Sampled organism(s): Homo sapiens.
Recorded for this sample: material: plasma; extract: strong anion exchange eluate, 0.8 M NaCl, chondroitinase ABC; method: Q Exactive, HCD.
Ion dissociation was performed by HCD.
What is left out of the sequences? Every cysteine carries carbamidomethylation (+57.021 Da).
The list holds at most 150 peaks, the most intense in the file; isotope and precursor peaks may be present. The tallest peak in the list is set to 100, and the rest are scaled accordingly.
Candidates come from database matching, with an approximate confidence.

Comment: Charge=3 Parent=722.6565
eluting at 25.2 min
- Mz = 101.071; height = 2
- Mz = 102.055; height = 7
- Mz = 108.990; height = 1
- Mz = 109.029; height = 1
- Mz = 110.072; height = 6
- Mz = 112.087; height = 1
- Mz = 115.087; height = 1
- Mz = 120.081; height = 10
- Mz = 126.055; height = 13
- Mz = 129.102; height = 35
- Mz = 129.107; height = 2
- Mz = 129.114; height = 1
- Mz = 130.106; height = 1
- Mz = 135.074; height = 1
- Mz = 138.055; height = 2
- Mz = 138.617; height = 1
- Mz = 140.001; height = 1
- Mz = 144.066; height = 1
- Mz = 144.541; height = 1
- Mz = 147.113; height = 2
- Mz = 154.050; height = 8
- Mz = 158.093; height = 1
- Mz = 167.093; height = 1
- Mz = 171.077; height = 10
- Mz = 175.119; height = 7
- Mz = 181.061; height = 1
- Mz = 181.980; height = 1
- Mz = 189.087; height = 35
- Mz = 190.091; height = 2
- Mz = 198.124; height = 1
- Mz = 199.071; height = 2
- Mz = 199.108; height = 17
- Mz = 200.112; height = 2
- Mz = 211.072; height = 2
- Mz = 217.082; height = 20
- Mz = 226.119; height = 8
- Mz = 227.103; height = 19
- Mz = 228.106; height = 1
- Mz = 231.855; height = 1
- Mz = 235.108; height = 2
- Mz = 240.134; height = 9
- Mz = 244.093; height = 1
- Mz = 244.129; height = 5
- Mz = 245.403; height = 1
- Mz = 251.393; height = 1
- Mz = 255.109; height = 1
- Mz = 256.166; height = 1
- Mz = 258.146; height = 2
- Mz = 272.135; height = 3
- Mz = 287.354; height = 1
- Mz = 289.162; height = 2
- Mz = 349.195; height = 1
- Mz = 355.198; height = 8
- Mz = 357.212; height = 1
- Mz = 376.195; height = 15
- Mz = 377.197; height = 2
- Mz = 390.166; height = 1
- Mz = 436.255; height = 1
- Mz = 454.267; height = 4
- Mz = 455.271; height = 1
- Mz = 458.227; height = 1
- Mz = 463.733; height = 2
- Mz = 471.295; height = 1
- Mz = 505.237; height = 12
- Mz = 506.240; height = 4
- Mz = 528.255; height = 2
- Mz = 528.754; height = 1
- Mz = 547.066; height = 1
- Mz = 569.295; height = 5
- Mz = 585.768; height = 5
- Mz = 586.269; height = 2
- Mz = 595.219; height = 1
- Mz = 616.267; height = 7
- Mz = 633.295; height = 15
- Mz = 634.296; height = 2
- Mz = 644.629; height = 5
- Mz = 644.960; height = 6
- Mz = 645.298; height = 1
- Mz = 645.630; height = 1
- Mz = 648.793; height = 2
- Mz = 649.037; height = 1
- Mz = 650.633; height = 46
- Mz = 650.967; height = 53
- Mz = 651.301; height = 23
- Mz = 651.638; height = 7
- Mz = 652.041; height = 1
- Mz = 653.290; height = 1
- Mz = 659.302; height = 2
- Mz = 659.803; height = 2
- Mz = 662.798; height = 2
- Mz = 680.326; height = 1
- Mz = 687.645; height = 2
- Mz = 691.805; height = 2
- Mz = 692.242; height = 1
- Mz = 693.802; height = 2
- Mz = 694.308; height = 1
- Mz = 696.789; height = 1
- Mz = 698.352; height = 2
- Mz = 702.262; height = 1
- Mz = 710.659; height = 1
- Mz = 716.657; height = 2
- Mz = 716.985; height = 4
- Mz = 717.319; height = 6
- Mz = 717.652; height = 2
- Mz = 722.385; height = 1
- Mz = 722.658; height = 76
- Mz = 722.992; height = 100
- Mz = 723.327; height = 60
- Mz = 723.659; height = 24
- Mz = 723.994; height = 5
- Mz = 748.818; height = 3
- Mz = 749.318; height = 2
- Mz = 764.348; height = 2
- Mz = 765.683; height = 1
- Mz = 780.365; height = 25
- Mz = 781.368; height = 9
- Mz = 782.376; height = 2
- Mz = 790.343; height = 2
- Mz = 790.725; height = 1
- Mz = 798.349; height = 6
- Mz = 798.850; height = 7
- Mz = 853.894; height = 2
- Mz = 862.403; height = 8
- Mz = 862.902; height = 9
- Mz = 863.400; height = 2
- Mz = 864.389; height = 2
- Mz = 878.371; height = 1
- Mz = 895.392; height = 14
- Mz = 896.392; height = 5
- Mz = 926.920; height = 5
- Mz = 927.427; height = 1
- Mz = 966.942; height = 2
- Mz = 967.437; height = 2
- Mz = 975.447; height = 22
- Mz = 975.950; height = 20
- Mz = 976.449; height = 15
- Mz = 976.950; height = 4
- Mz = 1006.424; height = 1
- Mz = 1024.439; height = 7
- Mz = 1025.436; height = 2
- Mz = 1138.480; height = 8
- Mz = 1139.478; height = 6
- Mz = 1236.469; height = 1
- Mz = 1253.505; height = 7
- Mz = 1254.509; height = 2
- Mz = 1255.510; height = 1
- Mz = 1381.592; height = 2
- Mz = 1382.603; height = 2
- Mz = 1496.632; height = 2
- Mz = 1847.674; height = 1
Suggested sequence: SEPEKVDKDNEDFQESNR [0.99]
Modifications: none
Molecular formula: C88H136N26O38
Theoretical neutral mass: 2164.9509 Da
Precursor mass error: -1.5 ppm
Bond coverage: 16 of 17
Taxon: Homo sapiens
Neutral mass: 2164.948 Da
Order not shown by the fragments: S1-E2
Fragment assignments: 101.071 = imm(Q); 102.055 = imm(E); 112.087 = imm(R-NH3); 120.081 = imm(F); 129.114 = imm(R); 158.093 = y1-NH3; 175.119 = y1; 189.087 = a2; 190.091 = a2 isotope; 199.071 = b2-H2O; 199.108 = internal EP-CO; 200.112 = internal EP-CO isotope; 217.082 = b2; 227.103 = internal EP; 228.106 = internal EP isotope; 240.134 = internal EK-H2O; 244.093 = internal NE; 244.129 = internal DK; 258.146 = internal EK; 272.135 = y2-NH3; 289.162 = y2; 355.198 = internal PEK; 357.212 = internal EKV; 376.195 = y3; 377.197 = y3 isotope; 454.267 = internal PEKV; 455.271 = internal PEKV isotope; 458.227 = internal VDKD; 471.295 = internal KVDK; 505.237 = y4; 506.240 = y4 isotope; 569.295 = internal PEKVD; 616.267 = y5-NH3; 633.295 = y5; 634.296 = y5 isotope; 650.633 = y16+++; 650.967 = y16+++ isotope; 651.301 = y16+++ 2nd isotope; 651.638 = y16+++ 3rd isotope; 693.802 = b12++; 694.308 = b12++ isotope; 716.657 = precursor-H2O+++; 716.985 = precursor-NH3+++; 717.319 = precursor-NH3+++ isotope; 717.652 = precursor-NH3+++ 2nd isotope; 722.658 = precursor+++; 722.992 = precursor+++ isotope; 723.327 = precursor+++ 2nd isotope; 723.659 = precursor+++ 3rd isotope; 748.818 = y12++; 749.318 = y12++ isotope; 780.365 = y6; 781.368 = y6 isotope; 782.376 = y6 2nd isotope; 798.349 = y13++; 798.850 = y13++ isotope; 853.894 = y14-NH3++; 862.403 = y14++; 862.902 = y14++ isotope; 863.400 = y14++ 2nd isotope; 878.371 = y7-NH3; 895.392 = y7; 896.392 = y7 isotope; 926.920 = y15++; 927.427 = y15++ isotope; 966.942 = y16-NH3++; 967.437 = y16-NH3++ isotope; 975.447 = y16++; 975.950 = y16++ isotope; 976.449 = y16++ 2nd isotope; 976.950 = y16++ 3rd isotope; 1006.424 = y8-H2O; 1024.439 = y8; 1025.436 = y8 isotope; 1138.480 = y9; 1139.478 = y9 isotope; 1236.469 = y10-NH3; 1253.505 = y10; 1254.509 = y10 isotope; 1255.510 = y10 2nd isotope; 1381.592 = y11; 1382.603 = y11 isotope; 1496.632 = y12